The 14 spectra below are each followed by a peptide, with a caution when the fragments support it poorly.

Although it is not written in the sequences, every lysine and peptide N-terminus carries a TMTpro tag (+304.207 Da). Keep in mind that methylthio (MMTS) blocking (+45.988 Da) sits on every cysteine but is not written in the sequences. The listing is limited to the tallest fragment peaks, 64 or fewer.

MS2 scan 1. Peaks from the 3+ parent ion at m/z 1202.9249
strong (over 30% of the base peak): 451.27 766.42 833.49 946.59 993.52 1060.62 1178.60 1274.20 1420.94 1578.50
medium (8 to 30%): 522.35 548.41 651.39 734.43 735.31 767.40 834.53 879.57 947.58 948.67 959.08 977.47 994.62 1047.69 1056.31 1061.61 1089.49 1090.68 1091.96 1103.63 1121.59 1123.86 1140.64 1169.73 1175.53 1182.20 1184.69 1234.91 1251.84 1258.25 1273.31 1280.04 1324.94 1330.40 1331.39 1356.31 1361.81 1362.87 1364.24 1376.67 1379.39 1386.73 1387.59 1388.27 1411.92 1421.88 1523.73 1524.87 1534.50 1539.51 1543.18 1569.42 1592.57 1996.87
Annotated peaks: 833.49 (b5) | 1060.62 (b7) | 451.27 (y1) | 946.59 (b6) | 766.42 (y4) | 993.52 (y6) | 1061.61 (b7 isotope) | 947.58 (b6 isotope) | 651.39 (y3) | 834.53 (b5 isotope) | 1386.73 (y21++) | 1121.59 (y7) | 734.43 (b4) | 522.35 (y2) | 1273.31 (y19++) | 879.57 (y5) | 1330.40 (y20++) | 767.40 (y4 isotope) | 548.41 (b3) | 1175.53 (b8) | 1523.73 (b11) | 1524.87 (b11 isotope) | 994.62 (y6 isotope) | 1103.63 (y7-H2O)
Peptide matches: {"TAAWVLNN(+0.98)GQYEEDVEETEQNLDEAK at M+2": "70%", "TAAWVLN(+0.98)NGQYEEDVEETEQNLDEAK at M+2": "10%"}

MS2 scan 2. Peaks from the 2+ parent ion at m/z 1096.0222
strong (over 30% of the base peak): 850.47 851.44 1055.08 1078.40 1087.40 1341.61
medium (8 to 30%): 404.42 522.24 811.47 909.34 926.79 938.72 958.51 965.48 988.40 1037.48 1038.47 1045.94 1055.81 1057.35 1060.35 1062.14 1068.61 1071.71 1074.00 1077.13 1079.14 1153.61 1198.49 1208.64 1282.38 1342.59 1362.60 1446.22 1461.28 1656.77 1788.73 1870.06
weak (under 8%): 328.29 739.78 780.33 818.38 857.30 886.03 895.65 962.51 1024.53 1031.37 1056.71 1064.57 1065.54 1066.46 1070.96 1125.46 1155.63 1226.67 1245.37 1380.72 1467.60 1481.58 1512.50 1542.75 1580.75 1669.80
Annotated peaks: 850.47 (y8) | 1341.61 (b9) | 1087.40 (prec-H2O++) | 851.44 (y8 isotope) | 965.48 (y9) | 1342.59 (b9 isotope) | 909.34 (b5) | 1038.47 (b6) | 1208.64 (b8-H2O) | 1656.77 (y15) | 404.42 (b1) | 522.24 (y4) | 1153.61 (y11) | 1380.72 (b10-H2O) | 1125.46 (b7) | 1669.80 (b13) | 1066.46 (y10) | 1580.75 (b12-H2O) | 1467.60 (b11-H2O) | 780.33 (b4) | 1226.67 (b8) | 1542.75 (y14)
Peptide matches: {"VMNMEESTN(+0.98)GSLAAEFR": "98%"}
Calculated mass: 2190.0258 Da
Intensity explained: 50%
Bonds covered: 10 of 16
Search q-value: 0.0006
Order not fixed by the main ion series: G10-A13, A14-R17

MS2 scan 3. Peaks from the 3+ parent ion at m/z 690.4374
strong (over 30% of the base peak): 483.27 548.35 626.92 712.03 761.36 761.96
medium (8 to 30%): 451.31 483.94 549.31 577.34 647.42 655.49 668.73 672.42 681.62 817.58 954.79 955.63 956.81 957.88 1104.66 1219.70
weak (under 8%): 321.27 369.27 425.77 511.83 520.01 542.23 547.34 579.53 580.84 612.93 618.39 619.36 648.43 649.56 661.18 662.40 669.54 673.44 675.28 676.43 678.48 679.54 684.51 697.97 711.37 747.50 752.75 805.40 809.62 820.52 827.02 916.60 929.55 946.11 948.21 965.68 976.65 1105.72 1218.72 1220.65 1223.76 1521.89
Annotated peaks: 548.35 (y2) | 761.36 (b9++) | 483.27 (b3++) | 712.03 (b8++) | 626.92 (b6++) | 1104.66 (y8) | 549.31 (y2 isotope) | 451.31 (y1) | 655.49 (b7++) | 647.42 (y3) | 817.58 (y5) | 1219.70 (y9) | 577.34 (b5++) | 425.77 (b2++) | 1105.72 (y8 isotope) | 369.27 (b1++) | 1521.89 (b9) | 648.43 (y3 isotope) | 916.60 (y6) | 1220.65 (y9 isotope) | 965.68 (b3) | 511.83 (b4++)
Peptide matches: {"KIN(+0.98)GMVGLVPK": "99%"}
Calculated mass: 2068.2900 Da
Intensity explained: 60%
Bonds covered: 10 of 10
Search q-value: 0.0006
Order not fixed by the main ion series: none

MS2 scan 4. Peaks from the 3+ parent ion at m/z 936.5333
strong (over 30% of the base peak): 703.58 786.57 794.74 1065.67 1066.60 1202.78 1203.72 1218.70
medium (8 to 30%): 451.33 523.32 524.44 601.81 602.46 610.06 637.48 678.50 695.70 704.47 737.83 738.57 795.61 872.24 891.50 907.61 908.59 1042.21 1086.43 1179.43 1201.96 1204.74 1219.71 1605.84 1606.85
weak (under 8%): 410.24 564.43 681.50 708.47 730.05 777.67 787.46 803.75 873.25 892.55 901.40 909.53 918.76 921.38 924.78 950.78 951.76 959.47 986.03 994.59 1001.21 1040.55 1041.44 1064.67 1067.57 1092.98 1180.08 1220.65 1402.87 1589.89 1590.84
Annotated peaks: 1202.78 (y8) | 703.58 (b11++) | 794.74 (b13-H2O++) | 1065.67 (b8 or b18++) | 1203.72 (y8 isotope) | 1179.43 (b20++) | 872.24 (y13++) | 907.61 (b6 or y14++) | 451.33 (y1) | 678.50 (y3) | 1605.84 (b13) | 1606.85 (b13 isotope) | 1201.96 (y20++) | 891.50 (y5) | 564.43 (y2) | 994.59 (b7) | 803.75 (b13++) | 892.55 (y5 isotope) | 1402.87 (y10) | 777.67 (y4)
Peptide matches: {"TPSFGISAP(+15.99)QVSIPDVNVNLK": "55%", "TPSFGISAPQVSIP(+15.99)DVNVNLK": "10%"}

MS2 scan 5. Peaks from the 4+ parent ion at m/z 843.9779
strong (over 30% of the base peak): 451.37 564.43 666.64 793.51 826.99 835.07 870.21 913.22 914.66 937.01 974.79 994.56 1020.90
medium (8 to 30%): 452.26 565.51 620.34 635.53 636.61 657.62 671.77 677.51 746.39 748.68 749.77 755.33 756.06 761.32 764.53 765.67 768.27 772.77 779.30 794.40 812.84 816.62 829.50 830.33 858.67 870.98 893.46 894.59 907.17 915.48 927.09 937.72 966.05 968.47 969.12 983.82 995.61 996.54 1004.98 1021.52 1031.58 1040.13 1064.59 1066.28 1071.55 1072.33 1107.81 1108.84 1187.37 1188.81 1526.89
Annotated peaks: 451.37 (y1) | 564.43 (y2) | 994.56 (y6) | 666.64 (b7++ or y9++) | 635.53 (y3) | 893.46 (y5 or y13++) | 995.61 (y6 isotope) | 1021.52 (y15++ or b13++) | 452.26 (y1 isotope) | 764.53 (y4) | 772.77 (y11++) | 565.51 (y2 isotope) | 1107.81 (y7) | 1108.84 (y7 isotope)
Peptide matches: {"EKPS(-18.01)VISQQELPDSHLTEEALK": "25%", "EKPSVIS(-18.01)QQELPDSHLTEEALK": "25%", "E(-18.01)KPSVISQQELPDSHLTEEALK": "25%", "EKPSVISQQE(-18.01)LPDSHLTEEALK": "10%"}

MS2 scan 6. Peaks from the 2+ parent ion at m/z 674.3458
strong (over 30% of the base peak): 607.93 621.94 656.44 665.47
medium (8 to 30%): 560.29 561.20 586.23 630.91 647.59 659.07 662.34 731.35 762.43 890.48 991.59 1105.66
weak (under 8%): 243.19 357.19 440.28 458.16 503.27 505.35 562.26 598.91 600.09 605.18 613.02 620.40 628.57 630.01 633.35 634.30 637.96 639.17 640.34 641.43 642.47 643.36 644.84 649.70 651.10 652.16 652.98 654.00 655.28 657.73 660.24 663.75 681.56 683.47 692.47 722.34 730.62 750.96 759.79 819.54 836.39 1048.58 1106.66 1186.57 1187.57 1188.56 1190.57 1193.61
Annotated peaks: 665.47 (prec-H2O++) | 621.94 (b10++) | 1105.66 (b9) | 890.48 (b6) | 762.43 (b4) | 991.59 (b7) | 586.23 (y7) | 458.16 (y5) | 1048.58 (b8) | 633.35 (b3) | 634.30 (b3 isotope) | 1106.66 (b9 isotope) | 440.28 (y5-H2O) | 819.54 (b5) | 357.19 (y4) | 243.19 (y2) | 505.35 (b2)
Peptide matches: {"SLQEGATGGHS": "99%"}
Calculated mass: 1346.6751 Da
Intensity explained: 47%
Bonds covered: 9 of 10
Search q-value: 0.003
Specificity: one end was not made by the enzyme
Order not fixed by the main ion series: S1-L2

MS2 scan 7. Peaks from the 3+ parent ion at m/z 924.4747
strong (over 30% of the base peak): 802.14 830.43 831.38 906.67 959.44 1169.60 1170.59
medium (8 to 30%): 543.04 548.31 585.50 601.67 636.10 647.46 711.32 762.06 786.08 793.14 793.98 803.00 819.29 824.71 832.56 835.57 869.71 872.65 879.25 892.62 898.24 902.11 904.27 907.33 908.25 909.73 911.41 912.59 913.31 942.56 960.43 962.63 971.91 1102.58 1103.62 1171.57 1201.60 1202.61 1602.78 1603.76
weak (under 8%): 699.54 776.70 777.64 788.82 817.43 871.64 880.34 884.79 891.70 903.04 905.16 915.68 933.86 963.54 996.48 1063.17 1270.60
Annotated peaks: 802.14 (b14++) | 830.43 (y7) | 1169.60 (y10) | 1170.59 (y10 isotope) | 831.38 (y7 isotope) | 906.67 (b16++) | 959.44 (y8) | 585.50 (y10++) | 1201.60 (b10) | 647.46 (b4) | 1602.78 (b14) | 1102.58 (b9) | 1603.76 (b14 isotope) | 962.63 (b17-H2O++) | 960.43 (y8 isotope) | 786.08 (y14++) | 548.31 (b3) | 835.57 (y15++) | 1202.61 (b10 isotope) | 1103.62 (b9 isotope) | 636.10 (y11++) | 819.29 (b6) | 1063.17 (y20++) | 1270.60 (y11) | 996.48 (y19-H2O++)
Peptide matches: {"DGAVN(+0.98)GPSVVGDQTPIEPQTSIER": "95%"}
Calculated mass: 2770.3946 Da
Intensity explained: 59%
Bonds covered: 9 of 23
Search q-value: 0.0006
Order not fixed by the main ion series: D1-A3, N5-G6, P7-V9, G11-Q13, P15-I16, P18-R24

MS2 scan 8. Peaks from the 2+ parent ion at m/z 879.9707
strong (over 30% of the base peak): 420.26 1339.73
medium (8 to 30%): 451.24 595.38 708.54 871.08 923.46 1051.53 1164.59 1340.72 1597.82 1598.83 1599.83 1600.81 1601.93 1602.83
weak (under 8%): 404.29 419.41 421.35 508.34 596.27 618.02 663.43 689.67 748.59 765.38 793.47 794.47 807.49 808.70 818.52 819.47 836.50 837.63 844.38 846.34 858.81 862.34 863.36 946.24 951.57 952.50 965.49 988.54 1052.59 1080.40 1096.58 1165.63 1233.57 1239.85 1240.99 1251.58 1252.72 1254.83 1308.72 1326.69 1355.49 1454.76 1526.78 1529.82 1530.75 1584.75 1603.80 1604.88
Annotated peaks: 1339.73 (y9) | 420.26 (b1) | 871.08 (prec-H2O++) | 1340.72 (y9 isotope) | 595.38 (y3) | 1164.59 (b7) | 1051.53 (b6) | 708.54 (y4) | 923.46 (b5) | 451.24 (y1) | 508.34 (y2) | 836.50 (y5) | 965.49 (y6) | 794.47 (b4) | 1308.72 (b9) | 1096.58 (y7) | 663.43 (b3) | 837.63 (y5 isotope) | 818.52 (y5-H2O) | 1251.58 (b8) | 1052.59 (b6 isotope) | 1165.63 (b7 isotope) | 421.35 (b1 isotope) | 1252.72 (b8 isotope) | 1233.57 (b8-H2O) | 596.27 (y3 isotope)
Peptide matches: {"N(+0.98)GWMEQISGK": "98%"}
Calculated mass: 1757.9268 Da
Intensity explained: 65%
Bonds covered: 8 of 9
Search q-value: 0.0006
Order not fixed by the main ion series: G2-W3

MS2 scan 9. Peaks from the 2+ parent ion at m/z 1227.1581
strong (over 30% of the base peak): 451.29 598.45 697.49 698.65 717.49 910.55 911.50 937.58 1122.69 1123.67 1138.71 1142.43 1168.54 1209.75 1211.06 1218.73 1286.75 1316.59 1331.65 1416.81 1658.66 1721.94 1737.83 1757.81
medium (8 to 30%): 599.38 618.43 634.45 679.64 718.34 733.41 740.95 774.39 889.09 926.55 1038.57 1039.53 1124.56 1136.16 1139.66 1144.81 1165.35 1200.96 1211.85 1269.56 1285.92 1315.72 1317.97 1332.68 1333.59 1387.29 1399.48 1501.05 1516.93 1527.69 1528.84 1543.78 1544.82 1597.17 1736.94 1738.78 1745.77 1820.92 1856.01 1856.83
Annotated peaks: none made
Peptide matches: not identified

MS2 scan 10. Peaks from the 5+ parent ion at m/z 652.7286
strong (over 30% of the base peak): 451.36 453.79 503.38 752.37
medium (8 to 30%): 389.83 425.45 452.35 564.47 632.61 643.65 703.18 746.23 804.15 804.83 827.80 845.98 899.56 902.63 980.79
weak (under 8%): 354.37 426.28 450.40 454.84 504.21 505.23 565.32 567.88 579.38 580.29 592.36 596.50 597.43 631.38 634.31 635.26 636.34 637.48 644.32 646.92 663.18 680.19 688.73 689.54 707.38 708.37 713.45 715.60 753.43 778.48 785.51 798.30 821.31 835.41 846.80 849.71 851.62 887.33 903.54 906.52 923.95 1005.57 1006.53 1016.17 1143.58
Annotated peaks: 752.37 (y17+++) | 453.79 (b7++) | 451.36 (y1) | 503.38 (b8++) | 804.15 (y19+++) | 389.83 (b5++) | 425.45 (b6++) | 564.47 (y2) | 452.35 (y1 isotope) | 746.23 (y17-H2O+++) | 827.80 (y20+++) | 713.45 (y3) | 707.38 (b4) | 906.52 (b7) | 778.48 (b5) | 565.32 (y2 isotope) | 1005.57 (b8)
Peptide matches: {"SIMAAAGVPVVEGYHGEDQSDQCLK at M+1": "98%"}
Calculated mass: 3257.6016 Da
Intensity explained: 60%
Bonds covered: 8 of 24
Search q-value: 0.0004
Order not fixed by the main ion series: S1-A4, P9-Q22

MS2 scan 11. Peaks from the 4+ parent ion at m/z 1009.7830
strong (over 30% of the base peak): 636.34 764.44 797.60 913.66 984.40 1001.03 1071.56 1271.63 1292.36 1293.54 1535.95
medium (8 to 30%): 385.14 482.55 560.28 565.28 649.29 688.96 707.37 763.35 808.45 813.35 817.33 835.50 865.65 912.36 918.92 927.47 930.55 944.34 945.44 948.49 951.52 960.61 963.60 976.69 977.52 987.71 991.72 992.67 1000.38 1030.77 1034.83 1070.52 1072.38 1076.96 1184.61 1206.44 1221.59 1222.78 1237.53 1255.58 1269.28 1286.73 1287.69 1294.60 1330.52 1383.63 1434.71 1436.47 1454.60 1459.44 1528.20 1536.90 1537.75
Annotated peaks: 984.40 (y11++) | 1271.63 (b17++) | 1535.95 (y21++) | 797.60 (y8++) | 1330.52 (y17++) | 482.55 (b3++) | 945.44 (y5) | 927.47 (y5-H2O) | 1221.59 (b16++) | 808.45 (y4) | 1030.77 (b19+++) | 963.60 (b3) | 1034.83 (b13++) | 1206.44 (y23+++) | 1459.44 (y19++)
Peptide matches: {"LLKPGEEPSEYTDEEDTKDHNKQD at M+2": "99%"}
Calculated mass: 4033.0910 Da
Intensity explained: 29%
Bonds covered: 9 of 23
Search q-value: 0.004
Order not fixed by the main ion series: L2-K3, P4-G5, P8-D13, E14-D16, K18-D19, N21-D24

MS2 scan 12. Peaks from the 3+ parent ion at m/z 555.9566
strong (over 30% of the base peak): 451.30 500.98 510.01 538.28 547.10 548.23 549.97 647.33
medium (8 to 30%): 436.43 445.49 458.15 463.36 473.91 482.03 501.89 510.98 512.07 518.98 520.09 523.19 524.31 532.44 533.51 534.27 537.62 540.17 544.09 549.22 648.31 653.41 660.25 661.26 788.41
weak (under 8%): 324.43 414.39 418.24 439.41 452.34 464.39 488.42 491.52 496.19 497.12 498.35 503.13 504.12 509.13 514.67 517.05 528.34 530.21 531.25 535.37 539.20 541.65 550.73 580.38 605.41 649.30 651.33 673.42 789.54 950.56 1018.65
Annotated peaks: 500.98 (b7-H2O++) | 510.01 (b7++) | 549.97 (prec-H2O+++) | 647.33 (y5) | 451.30 (y3) | 445.49 (b6++) | 436.43 (b6-H2O++) | 648.31 (y5 isotope) | 532.44 (a3) | 463.36 (b2) | 788.41 (b5) | 673.42 (b4) | 531.25 (y4-NH3) | 439.41 (y7++) | 530.21 (y4-H2O) | 452.34 (y3 isotope) | 1018.65 (b7)
Peptide matches: {"GTPLDTEVPM(+15.99)ER at M+1": "70%", "GTPLDTEVP(+15.99)MER at M+1": "25%"}

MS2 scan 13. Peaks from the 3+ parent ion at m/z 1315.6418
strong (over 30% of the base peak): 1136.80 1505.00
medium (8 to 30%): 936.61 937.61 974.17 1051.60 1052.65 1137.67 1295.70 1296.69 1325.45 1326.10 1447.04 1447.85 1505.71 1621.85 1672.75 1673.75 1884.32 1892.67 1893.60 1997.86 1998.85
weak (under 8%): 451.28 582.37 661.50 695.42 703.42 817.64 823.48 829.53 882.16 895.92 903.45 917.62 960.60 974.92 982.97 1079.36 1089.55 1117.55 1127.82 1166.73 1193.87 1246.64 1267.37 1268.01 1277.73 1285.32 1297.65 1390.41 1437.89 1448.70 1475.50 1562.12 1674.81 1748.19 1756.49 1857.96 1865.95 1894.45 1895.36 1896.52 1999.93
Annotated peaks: 1136.80 (b16++) | 1505.00 (b22++) | 1325.45 (b19++) | 1672.75 (y11) | 1295.70 (y8) | 1051.60 (y6) | 936.61 (y5) | 974.17 (b13++) | 1673.75 (y11 isotope) | 1447.04 (b21++) | 1052.65 (y6 isotope) | 1296.69 (y8 isotope) | 1997.86 (y14) | 1998.85 (y14 isotope) | 937.61 (y5 isotope) | 451.28 (y1) | 882.16 (b11++) | 817.64 (b10++) | 960.60 (a5) | 582.37 (y2) | 917.62 (b12++) | 1166.73 (y7) | 1246.64 (b7) | 1277.73 (y8-H2O) | 695.42 (y3) | 1117.55 (b6) | 703.42 (b3) | 1285.32 (y19++) | 823.48 (y4)
Peptide matches: {"RIEREEEEEEEALPLDMMDEDDLQLMK at M+1": "99%"}
Calculated mass: 3942.9034 Da
Intensity explained: 61%
Bonds covered: 17 of 26
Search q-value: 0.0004
Order not fixed by the main ion series: R1-E3, R4-E6, P14-D16, M17-D19

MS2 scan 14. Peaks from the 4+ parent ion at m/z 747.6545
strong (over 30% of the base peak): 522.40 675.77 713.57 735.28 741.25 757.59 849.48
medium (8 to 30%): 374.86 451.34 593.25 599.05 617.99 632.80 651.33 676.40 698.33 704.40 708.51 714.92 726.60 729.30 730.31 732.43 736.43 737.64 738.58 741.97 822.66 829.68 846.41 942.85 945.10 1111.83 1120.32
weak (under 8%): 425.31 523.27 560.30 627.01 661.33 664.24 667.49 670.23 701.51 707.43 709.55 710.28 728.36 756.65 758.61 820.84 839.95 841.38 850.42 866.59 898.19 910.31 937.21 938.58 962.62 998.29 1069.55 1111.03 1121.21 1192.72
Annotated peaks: 713.57 (b15+++) | 757.59 (b9++) | 675.77 (b14+++) | 522.40 (y2) | 849.48 (y5) | 737.64 (y11++) | 1120.32 (b16++) | 632.80 (b13+++) | 599.05 (b12+++) | 451.34 (y1) | 846.41 (b19+++) | 374.86 (y4++) | 822.66 (b18+++) | 651.33 (y3) | 829.68 (b11++) | 962.62 (y6) | 898.19 (b12++) | 1069.55 (b15++) | 523.27 (y2 isotope) | 425.31 (y5++) | 850.42 (y5 isotope) | 1192.72 (y8)
Peptide matches: {"GEAGKFEAN(+0.98)GSHTEITPEAK at M+1": "90%"}
Calculated mass: 2985.5865 Da
Intensity explained: 52%
Bonds covered: 10 of 19
Order not fixed by the main ion series: G1-N9, G10-S11

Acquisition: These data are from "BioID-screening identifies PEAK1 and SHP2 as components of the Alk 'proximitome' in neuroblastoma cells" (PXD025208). Organism(s): Homo sapiens. Sample details: strain: neuroblastoma cell line expressing inducible ALK-BirA*; material: cells; extract: streptavidin pull-down of biotinylated proteins. The enzyme used for digestion was trypsin. The spectra come from Orbitrap Fusion Lumos, and fragmentation was by CID. Fragment masses are of low resolution, good to about 0.5 m/z.